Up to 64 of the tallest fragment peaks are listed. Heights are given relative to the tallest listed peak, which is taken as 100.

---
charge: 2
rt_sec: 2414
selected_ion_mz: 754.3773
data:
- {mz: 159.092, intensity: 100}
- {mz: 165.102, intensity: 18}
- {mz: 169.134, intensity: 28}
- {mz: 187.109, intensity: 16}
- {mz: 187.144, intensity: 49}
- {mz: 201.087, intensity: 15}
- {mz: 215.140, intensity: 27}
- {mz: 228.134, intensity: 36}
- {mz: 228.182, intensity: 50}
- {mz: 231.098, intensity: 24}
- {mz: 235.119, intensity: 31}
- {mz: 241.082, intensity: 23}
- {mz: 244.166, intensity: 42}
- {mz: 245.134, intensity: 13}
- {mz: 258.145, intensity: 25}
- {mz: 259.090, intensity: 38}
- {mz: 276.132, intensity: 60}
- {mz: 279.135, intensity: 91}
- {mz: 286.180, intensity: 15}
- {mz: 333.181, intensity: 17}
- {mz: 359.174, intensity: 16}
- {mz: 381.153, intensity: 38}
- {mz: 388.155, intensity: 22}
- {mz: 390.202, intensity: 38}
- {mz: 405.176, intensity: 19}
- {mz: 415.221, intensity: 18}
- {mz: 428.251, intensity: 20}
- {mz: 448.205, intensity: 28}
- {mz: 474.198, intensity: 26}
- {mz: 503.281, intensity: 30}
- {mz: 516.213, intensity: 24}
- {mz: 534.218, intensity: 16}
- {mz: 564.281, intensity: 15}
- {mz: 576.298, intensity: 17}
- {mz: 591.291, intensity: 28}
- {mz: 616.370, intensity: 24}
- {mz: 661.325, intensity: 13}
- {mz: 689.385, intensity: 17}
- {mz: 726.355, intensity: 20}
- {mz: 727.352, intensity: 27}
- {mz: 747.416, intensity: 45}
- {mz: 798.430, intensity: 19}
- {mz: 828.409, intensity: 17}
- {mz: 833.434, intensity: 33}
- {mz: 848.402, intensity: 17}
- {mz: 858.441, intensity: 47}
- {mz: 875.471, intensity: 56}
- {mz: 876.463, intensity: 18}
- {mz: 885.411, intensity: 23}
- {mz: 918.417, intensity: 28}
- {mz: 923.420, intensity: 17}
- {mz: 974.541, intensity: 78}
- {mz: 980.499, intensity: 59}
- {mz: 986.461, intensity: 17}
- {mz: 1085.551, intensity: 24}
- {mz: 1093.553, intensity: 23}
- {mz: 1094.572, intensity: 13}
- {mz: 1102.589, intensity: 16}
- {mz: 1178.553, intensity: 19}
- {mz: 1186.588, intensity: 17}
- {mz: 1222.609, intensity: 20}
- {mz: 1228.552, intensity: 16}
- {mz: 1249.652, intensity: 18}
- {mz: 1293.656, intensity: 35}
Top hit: EEFQVQMLLNEK
Probability correct: 99%
Modifications: none | Calculated monoisotopic mass: 1506.7388 Da | Mass error: +0.8 ppm | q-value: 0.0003
Annotation:
  231.098 a2
  241.082 b2-H2O
  258.145 y2-H2O
  259.090 b2
  359.174 int VQM
  388.155 b3-H2O
  390.202 y3
  405.176 int EFQ
  503.281 y4
  516.213 b4-H2O
  534.218 b4
  616.370 y5
  747.416 y6
  858.441 y7-NH3
  875.471 y7
  974.541 y8
  1085.551 y9-NH3
  1102.589 y9
  1249.652 y10

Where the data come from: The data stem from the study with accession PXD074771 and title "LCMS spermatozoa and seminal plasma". The analysed material came from Equus caballus. The sample: material: seminal plasma. The proteins underwent trypsin digestion. MS instrument: Q Exactive HF | fragmentation: HCD.